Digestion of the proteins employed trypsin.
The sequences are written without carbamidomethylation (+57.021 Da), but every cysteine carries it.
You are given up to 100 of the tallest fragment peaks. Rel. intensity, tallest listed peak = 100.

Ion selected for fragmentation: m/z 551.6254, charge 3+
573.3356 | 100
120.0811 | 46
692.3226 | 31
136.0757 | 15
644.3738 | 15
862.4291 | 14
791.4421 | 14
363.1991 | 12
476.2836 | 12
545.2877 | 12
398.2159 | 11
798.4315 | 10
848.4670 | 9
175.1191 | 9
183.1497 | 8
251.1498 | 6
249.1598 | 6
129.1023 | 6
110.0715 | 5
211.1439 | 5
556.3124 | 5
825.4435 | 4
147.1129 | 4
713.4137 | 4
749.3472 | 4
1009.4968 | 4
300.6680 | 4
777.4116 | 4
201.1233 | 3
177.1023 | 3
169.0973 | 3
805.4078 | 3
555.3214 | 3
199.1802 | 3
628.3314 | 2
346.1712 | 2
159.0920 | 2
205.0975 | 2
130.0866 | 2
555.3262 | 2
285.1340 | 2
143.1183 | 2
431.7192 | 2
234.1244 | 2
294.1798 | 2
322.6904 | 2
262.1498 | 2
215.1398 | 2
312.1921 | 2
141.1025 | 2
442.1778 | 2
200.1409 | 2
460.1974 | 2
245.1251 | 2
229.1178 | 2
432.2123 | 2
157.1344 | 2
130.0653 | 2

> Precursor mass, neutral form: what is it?
Neutral mass = 3 × (m/z − 1.00728) = 1651.854 Da.

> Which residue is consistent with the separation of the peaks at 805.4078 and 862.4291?
The peaks are 57.0213 apart, matching glycine (G) with residue mass 57.0215.

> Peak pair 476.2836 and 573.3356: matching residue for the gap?
Peak-to-peak difference 97.0520; matches proline (P), residue mass 97.0528.

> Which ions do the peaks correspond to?
110.0715 is H immonium, 120.0811 is F immonium, 141.1025 is int(AP-CO), 169.0973 is int(AP), 175.1191 is y1, 177.1023 is int(GF-CO), 183.1497 is int(PL-CO), 205.0975 is int(GF), 211.1439 is int(PL), 215.1398 is int(LT), 245.1251 is y2-NH3, 251.1498 is b2, 262.1498 is y2, 285.1340 is int(HF), 294.1798 is int(PLT-H2O), 312.1921 is int(PLT), 322.6904 is y6++, 346.1712 is y3-NH3, 363.1991 is y3, 398.2159 is b3, 431.7192 is b7++, 442.1778 is int(FFM[+15.9949]), 476.2836 is y4, 545.2877 is b4, 555.3262 is y5-H2O, 556.3124 is y5-NH3, 573.3356 is y5, 628.3314 is y11++, 644.3738 is y6, 692.3226 is b5, 777.4116 is a6, 791.4421 is y7, 798.4315 is b7-CH4SO, 805.4078 is b6, 848.4670 is y8, 862.4291 is b7, 1009.4968 is b8

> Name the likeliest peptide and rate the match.
LHFFM[+15.9949]LGFAPLTSR
Certainty: firm, 99%
Could also be: none close

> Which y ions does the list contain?
y1, y2, y3, y4, y5, y6, y7, y8 and y11.

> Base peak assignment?
The signal at m/z 573.3356 is annotated y5: the last 5 residues (PLTSR), charge 1+.

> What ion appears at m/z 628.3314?
Assignment for m/z 628.3314: y11++, i.e. the last 11 residues (FMLGFAPLTSR), charge 2+.

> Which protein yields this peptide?
Tubulin beta chain (11437601, G7JRA0, Medicago truncatula), residues 263 to 276; the same sequence is also encoded elsewhere (other genes: 2).